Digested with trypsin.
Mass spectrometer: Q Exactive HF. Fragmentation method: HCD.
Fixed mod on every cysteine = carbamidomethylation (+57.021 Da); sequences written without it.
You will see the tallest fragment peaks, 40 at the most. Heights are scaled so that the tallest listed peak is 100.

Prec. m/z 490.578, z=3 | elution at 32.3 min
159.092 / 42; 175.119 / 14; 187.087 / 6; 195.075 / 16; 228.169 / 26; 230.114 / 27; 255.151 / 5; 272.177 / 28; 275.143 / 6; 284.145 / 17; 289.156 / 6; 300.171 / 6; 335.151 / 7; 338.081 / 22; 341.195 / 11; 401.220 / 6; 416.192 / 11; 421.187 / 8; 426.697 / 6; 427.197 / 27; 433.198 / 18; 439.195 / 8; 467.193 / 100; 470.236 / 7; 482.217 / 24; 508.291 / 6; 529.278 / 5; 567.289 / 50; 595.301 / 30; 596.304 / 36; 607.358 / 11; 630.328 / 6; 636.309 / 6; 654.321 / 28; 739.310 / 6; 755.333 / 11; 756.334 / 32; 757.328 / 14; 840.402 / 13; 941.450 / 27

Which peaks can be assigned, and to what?
* 159.092 = imm W
* 230.114 = b2
* 275.143 = y5-H2O(2+)
* 341.195 = y3
* 401.220 = int WIT
* 416.192 = b3
* 421.187 = int PEGH
* 470.236 = y4
* 529.278 = b4
* 567.289 = y5
* 630.328 = b5
* 636.309 = y6-H2O
* 654.321 = y6
* 840.402 = y7
* 941.450 = y8

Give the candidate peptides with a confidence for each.
TQWITWSPEGHK
Estimated confidence: 0.99

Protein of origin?
Dipeptidyl peptidase 4 (DPP4, A0A3Q2I3I7), residues 168 to 179.

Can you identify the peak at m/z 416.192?
That's b3 at m/z 416.192, in other words the first 3 residues (TQW), charge 1+.

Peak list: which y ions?
y3, y4, y5, y6, y7 and y8.

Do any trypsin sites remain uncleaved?
None present.